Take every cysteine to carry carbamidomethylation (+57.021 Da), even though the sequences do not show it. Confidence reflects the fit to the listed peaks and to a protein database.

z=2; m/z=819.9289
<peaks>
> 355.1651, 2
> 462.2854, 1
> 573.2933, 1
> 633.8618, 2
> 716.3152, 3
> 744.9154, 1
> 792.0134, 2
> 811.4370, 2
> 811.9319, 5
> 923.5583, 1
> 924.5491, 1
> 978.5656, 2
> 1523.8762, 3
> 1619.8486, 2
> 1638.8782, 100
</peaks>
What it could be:
1) DKEEVDTAAHVIRR: uncertain, 60%
2) something unlisted: uncertain, 40%
What each peak is: 355.1651 [b3-H2O]; 462.2854 [y8++]; 633.8618 [y11++]; 716.3152 [b6]; 923.5583 [y8]

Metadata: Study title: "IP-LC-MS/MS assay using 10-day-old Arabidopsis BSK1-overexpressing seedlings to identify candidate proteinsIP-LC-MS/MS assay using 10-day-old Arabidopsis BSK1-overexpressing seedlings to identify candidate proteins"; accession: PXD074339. Biological source: Arabidopsis thaliana. Sample details: material: seedlings; time: 10 days; extract: anti-GFP immunoprecipitation. Proteins were digested with trypsin. MS/MS on timsTOF Pro, fragmentation by CID.